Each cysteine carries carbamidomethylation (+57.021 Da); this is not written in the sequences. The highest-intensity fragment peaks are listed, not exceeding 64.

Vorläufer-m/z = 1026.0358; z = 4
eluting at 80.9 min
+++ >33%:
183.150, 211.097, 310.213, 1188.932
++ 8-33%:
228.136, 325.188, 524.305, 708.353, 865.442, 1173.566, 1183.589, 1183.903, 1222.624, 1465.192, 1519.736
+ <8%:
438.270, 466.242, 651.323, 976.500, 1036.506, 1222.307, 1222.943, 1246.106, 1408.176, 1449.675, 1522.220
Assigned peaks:
1188.932 → y31+++
310.213 → int(PLV)
228.136 → b2
865.442 → y14++
1173.566 → y9
325.188 → b3
524.305 → int(PVDLV)
1519.736 → y12
1036.506 → y8
438.270 → b4
651.323 → y10++
466.242 → y3
Best match: INPLVPVDLVIDHSVIVDDFGNPLAFQHNVDLEYQR
Confidence: 90%
Modifications: none
Molecular formula: C187H286N48O56
Calculated mass: 4100.1007 Da
Explained intensity: 46%
Bond coverage: 10 of 35
Protein match: Aconitate hydratase (acnA, Q57FS8)
Taxon: Brucella abortus
Measured neutral mass: 4100.114 Da
Stretches of unproven order: I1-N2, P6-N22, P23-L24, A25-F26, N29-E33, Y34-R36

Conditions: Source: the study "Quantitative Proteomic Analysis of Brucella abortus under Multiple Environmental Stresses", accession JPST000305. Sampled organism(s): Brucella abortus. Sample conditions: strain: 104-M; material: cells. Proteins were cut into peptides with trypsin. Mass spectrometer used: Q Exactive.